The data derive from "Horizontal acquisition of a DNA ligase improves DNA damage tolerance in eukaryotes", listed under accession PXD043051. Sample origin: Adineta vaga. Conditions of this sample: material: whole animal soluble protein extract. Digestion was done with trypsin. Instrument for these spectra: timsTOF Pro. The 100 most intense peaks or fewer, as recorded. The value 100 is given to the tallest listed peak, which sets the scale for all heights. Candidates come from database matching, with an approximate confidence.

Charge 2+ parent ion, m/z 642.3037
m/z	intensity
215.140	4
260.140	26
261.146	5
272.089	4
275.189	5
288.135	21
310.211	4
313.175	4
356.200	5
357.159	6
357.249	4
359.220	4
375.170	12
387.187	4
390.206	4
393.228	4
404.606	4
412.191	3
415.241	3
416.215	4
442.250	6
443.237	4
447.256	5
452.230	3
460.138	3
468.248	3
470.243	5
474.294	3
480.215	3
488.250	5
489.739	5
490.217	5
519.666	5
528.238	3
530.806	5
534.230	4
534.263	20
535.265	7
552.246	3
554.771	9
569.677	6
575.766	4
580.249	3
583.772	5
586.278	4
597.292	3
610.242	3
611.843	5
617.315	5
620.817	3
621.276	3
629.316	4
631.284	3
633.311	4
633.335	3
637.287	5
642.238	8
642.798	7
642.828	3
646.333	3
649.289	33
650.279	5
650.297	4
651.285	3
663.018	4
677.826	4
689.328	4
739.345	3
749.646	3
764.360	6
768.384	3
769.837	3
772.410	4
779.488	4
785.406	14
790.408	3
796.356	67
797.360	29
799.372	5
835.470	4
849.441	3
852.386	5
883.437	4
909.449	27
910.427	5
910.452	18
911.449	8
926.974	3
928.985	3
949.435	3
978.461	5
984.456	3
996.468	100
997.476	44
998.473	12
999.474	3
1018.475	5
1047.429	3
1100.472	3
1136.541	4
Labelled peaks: y5 at 534.263, y6 +D at 649.289, y7 +F at 796.356, y8 +L at 909.449, y9 +S at 996.468, b2 +TW at 288.135, b3 +S at 375.170, b4 +L at 488.250, y6-H2O at 631.284, y9-H2O at 978.461, y9-H2O(2+) at 489.739, b3-H2O at 357.159, b4-H2O at 470.243, b5-H2O at 617.315, a2 at 260.140, a2 isotope at 261.146, y5 isotope at 535.265, y6 isotope at 650.297, y7 isotope at 797.360, y8 isotope at 910.452, y8 2nd isotope at 911.449, y9 isotope at 997.476, y9 2nd isotope at 998.473, y9 3rd isotope at 999.474
Match: TWSLFDSQGSR
Assignment confidence: almost certain
Elemental formula: C56H82N16O19
Precursor mass error: -1.1 ppm
Intensity explained: 59%
Bonds covered: 5 of 10
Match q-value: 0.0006